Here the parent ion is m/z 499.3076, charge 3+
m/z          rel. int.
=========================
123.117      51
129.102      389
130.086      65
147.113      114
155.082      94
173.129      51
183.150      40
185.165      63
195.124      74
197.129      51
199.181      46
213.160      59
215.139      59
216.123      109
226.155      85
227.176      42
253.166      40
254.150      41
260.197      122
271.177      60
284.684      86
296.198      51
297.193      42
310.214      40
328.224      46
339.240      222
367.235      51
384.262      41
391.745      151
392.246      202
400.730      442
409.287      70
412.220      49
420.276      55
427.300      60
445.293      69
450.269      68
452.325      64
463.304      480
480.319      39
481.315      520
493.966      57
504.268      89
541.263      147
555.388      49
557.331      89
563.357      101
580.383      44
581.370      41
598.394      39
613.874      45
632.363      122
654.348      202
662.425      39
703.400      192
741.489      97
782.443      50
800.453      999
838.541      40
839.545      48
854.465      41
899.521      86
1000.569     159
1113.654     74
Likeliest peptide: (+42.01)-KVILTVPAKDEIK (99%)
Theoretical neutral mass: 1494.9021 Da; Precursor mass error: -0.8 ppm; Share of listed intensity explained: 50%; Order not fixed by the main ion series: K1-V2
Fragment ions: 800.453: y7 | 400.730: y7 2+ | 129.102: y1-H2O | 654.348: int(PAKDEI) | 703.400: y6 | 1000.569: y9 | 541.263: int(PAKDE) | 260.197: y2 | 632.363: y5 | 147.113: y1 | 504.268: y4 | 557.331: y10 2+ | 899.521: y8 | 195.124: y3 2+ | 1113.654: y10 | 450.269: y8 2+ | 130.086: y1-NH3 | 782.443: y7-H2O | 412.220: int(PAKD) | 328.224: int(ILT) | 613.874: y11 2+ | 297.193: int(PAK) | 310.214: int(ILT-H2O)

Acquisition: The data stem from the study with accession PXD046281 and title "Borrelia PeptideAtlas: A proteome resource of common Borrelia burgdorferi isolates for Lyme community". Origin (species): Borreliella burgdorferi. Conditions of this sample: run type: fraction series; strain: B31-5A4; extract: total proteome, high pH reversed-phase fractionation; fraction: fraction 5.